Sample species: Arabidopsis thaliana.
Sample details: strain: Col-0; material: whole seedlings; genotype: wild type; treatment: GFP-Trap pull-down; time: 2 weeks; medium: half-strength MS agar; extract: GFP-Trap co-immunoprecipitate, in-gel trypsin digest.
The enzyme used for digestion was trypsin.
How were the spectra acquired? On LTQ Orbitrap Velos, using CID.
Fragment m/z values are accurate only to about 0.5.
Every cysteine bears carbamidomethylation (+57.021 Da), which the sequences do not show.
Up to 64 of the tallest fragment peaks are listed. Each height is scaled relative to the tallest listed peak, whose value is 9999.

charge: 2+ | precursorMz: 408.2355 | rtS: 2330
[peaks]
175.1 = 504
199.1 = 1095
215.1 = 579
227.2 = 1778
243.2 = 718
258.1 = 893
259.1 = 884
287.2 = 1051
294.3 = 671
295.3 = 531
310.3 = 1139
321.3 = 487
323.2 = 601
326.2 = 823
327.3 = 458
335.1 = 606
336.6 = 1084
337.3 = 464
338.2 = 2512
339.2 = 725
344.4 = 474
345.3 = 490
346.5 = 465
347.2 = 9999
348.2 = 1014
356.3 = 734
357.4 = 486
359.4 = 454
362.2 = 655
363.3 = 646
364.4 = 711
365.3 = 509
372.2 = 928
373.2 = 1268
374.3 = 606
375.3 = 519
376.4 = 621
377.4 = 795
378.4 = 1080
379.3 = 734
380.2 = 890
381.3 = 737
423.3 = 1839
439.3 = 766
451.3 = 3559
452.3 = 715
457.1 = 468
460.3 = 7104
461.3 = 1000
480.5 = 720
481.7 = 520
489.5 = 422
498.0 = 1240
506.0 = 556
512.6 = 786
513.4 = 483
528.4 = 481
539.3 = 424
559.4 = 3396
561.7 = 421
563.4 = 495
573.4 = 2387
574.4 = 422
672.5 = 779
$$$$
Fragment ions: no ion series assigned
ID: no confident match
Observed mass: 814.456 Da